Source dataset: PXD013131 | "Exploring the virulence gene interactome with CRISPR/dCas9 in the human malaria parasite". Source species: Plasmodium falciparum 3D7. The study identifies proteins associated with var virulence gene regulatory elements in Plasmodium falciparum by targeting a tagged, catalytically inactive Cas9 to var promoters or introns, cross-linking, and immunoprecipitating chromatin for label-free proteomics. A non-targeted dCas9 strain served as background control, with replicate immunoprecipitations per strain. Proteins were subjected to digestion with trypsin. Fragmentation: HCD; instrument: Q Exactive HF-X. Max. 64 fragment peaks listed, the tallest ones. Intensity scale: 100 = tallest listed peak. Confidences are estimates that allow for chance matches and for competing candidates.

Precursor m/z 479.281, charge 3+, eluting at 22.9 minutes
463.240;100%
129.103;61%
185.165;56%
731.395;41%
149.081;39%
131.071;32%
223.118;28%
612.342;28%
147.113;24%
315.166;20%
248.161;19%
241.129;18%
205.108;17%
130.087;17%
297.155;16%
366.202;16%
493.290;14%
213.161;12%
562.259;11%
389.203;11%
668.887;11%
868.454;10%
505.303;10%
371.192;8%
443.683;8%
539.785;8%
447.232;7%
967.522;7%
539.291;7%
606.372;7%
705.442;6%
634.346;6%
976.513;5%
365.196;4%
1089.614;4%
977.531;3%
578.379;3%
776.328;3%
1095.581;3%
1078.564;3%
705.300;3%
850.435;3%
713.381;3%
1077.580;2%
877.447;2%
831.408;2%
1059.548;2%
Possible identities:
1) VLKQVHPETGVTK | 0.99
Modifications: none
Molecular formula: C64H110N18O19
Calculated mass: 1434.8195 Da
Explained intensity: 52%
Bonds covered: 11 of 12
Taxon: Plasmodium falciparum
Residues the ladder does not order: T9-G10
Assigned peaks:
129.10,y1-H2O
185.17,a2
731.40,y7
612.34,y11^2
147.11,y1
248.16,y2
130.09,y1-NH3
366.20,y7^2
493.29,int. KQVH
213.16,b2
668.89,y12^2
868.45,y8
505.30,y5
539.79,y10-NH3^2
967.52,y9
539.29,y10-H2O^2
705.44,b6
634.35,y6
365.20,int. QVH
1089.61,b10
1095.58,y10
1078.56,y10-NH3
713.38,y7-H2O
1077.58,y10-H2O